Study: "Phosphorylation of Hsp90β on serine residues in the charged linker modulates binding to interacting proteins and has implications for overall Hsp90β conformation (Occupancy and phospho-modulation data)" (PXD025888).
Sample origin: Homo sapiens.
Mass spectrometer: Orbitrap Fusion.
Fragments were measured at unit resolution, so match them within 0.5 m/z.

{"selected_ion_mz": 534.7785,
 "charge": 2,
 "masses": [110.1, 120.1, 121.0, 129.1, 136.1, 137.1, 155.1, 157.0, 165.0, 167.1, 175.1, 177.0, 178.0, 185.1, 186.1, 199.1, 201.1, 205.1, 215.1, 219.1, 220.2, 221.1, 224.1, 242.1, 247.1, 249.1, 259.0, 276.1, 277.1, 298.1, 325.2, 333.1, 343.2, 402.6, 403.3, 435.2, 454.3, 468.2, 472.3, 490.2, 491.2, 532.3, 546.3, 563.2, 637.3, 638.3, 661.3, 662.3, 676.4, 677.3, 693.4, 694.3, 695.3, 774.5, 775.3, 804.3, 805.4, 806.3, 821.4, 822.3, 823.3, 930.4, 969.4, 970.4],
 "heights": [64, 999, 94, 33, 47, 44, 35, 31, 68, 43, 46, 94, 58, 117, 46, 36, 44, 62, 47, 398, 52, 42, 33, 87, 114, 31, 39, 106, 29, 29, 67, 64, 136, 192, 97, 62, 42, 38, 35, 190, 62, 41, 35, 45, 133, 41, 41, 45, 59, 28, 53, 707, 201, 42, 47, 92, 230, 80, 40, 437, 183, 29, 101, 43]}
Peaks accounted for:
120.1: imm F
694.3: y6
822.3: y7
219.1: a2
805.4: y7-NH3
695.3: y6 M+1
490.2: y4
823.3: y7 M+1
343.2: y3
637.3: y5
185.1: y1
247.1: b2
969.4: y8
804.3: y7-H2O
242.1: y2
806.3: y7-NH3 M+1
325.2: y3-H2O
491.2: y4 M+1
676.4: y6-H2O
970.4: y8 M+1
167.1: y1-H2O
638.3: y5 M+1
472.3: y4-H2O
224.1: y2-H2O
Putative peptide: VFQGFFTGR(+10.01)
How sure: confident, 99%
Could also be: none
PTMs: a heavy SILAC label on R9; Formula: C45[13C]6H71N9[15N]4O12; Error: -0.3 ppm; Intensity explained: 68%; Backbone bonds with an ion: 8 of 8; Precursor neutral mass: 1067.542 Da; Order taken from the database: none